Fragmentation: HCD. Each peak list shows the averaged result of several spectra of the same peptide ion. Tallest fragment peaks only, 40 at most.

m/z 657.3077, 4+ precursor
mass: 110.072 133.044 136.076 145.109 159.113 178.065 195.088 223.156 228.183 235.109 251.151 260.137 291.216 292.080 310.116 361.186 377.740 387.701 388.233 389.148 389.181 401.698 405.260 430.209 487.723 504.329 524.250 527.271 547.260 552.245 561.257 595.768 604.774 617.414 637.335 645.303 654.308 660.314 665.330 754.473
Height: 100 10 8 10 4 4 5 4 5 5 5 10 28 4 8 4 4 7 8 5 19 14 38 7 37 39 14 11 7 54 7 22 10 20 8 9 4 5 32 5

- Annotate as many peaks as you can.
  * 291.216 = y1+
* 405.260 = y2+
* 504.329 = y3+
* 617.414 = y4+
* 754.473 = y5+
* 377.740 = y5++
* 660.314 = y9++
* 260.137 = b1+
* 389.181 = b2+
* 552.245 = b3+
* 665.330 = b4+
* 401.698 = b5++
* 430.209 = b6++
* 487.723 = b7++
* 561.257 = b8++
* 604.774 = b9++
* 654.308 = b10++
* 388.233 = y2-NH3+
* 595.768 = b9-H2O++
* 645.303 = b10-H2O++
* 361.186 = a2+
* 524.250 = a3+
* 637.335 = a4+
* 195.088 = internal-HG
* 223.156 = internal-LH-CO
* 235.109 = internal-FS
* 251.151 = internal-LH
* 292.080 = internal-MC(+57.02)
* 310.116 = internal-HGD
* 110.072 = imm H
* 133.044 = imm C(cam)
* 136.076 = imm Y
* 145.109 = intact tag

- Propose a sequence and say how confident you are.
  (+144.10)-DEYLHGDFSVMC(+57.02)C(+57.02)NHLVNK(+144.10) [confident]

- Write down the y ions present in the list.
  y1, y2, y3, y4, y5 and y9.

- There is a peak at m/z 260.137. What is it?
  m/z 260.137 is assigned as b1+, that is, the first residue (D), charge 1+.

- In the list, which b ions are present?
  b1, b2, b3, b4, b5, b6, b7, b8, b9 and b10.